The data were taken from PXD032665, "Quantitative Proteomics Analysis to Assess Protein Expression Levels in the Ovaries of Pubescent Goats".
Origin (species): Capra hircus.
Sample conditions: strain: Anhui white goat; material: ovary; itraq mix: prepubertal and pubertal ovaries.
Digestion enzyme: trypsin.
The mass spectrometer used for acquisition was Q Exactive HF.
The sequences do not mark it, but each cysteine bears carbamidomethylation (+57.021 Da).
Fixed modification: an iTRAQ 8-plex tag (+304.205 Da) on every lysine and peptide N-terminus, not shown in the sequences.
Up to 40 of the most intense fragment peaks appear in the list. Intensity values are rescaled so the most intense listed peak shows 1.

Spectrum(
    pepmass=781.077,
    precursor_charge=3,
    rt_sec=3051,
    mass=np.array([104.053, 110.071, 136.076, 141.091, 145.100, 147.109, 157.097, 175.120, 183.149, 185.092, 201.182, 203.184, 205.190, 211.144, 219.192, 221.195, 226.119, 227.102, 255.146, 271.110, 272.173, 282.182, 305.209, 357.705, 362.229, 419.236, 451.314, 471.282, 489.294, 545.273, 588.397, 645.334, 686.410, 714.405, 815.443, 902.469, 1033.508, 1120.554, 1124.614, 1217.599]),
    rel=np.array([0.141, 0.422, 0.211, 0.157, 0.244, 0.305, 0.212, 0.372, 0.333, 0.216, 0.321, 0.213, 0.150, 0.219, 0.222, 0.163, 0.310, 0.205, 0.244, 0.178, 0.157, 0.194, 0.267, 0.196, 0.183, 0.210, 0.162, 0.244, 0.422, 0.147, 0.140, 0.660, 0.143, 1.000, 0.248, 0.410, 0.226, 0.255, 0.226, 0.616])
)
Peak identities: y1 +R = 175.120 | y2 +P = 272.173 | y3 +F = 419.236 | y5 +PE = 645.334 | y7 +GL = 815.443 | y8 +S = 902.469 | y9 +M = 1033.508 | y10 +S = 1120.554 | y11 +P = 1217.599 | b2 +PS = 489.294 | b4 +PQ = 714.405 | b8 = 1124.614 | y2-NH3 = 255.146 | b2-H2O = 471.282 | a4 = 686.410 | int(SP-CO) = 157.097 | int(PL-CO) = 183.149 | int(SP) = 185.092 | int(PL) = 211.144 | int(PQ) = 226.119 | int(EP) = 227.102 | int(PLA) = 282.182 | imm(M) = 104.053 | intact tag = 305.209
Sequence: PSPQPLAEPSMSGLPEFPR
Probability: 99%
PTMs: only the fixed ones
Calculated mass: 2340.2091 Da
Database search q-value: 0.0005
Neutral mass: 2340.209 Da
Residues whose order the peaks leave open: P1-S2, P3-Q4, P5-E8, G13-L14, P15-E16